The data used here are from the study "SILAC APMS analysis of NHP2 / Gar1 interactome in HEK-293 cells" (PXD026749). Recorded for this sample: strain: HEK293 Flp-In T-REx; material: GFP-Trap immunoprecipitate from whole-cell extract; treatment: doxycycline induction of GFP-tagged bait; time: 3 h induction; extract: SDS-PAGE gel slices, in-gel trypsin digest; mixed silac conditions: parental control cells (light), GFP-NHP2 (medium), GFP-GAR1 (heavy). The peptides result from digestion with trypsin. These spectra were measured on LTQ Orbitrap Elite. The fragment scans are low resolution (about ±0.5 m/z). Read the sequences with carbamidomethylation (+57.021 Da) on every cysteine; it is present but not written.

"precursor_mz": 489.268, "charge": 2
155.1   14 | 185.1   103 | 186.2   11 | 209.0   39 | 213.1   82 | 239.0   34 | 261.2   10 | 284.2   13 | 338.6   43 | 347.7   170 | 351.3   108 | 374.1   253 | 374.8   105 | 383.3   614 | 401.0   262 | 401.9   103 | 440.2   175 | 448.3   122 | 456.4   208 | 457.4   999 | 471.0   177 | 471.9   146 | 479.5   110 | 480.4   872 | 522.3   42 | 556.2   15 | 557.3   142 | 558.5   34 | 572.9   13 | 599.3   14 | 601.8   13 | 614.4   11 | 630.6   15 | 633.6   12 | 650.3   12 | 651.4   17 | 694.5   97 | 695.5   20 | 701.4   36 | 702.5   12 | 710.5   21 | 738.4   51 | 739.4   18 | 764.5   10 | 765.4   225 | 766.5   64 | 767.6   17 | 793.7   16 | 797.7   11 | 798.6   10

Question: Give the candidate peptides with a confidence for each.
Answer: VIAHTQM[+15.9949]R[+6.0201] (confident, 99%)

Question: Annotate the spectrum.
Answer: y3 = 456.4, y4 = 557.3, y5 = 694.5, y5^2 = 347.7, y6 = 765.4, y6^2 = 383.3, y7^2 = 440.2, b2 = 213.1, b5 = 522.3, a2 = 185.1, parent-H2O^2 = 480.4, y4 iso1 = 558.5, y5 iso1 = 695.5, y6 iso1 = 766.5

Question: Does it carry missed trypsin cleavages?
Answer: It has none.

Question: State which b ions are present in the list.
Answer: b2 and b5.

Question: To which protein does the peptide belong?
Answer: Large ribosomal subunit protein uL3 (RPL3, P39023), residues 162 to 169.

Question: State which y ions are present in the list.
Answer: y3, y4, y5, y6 and y7.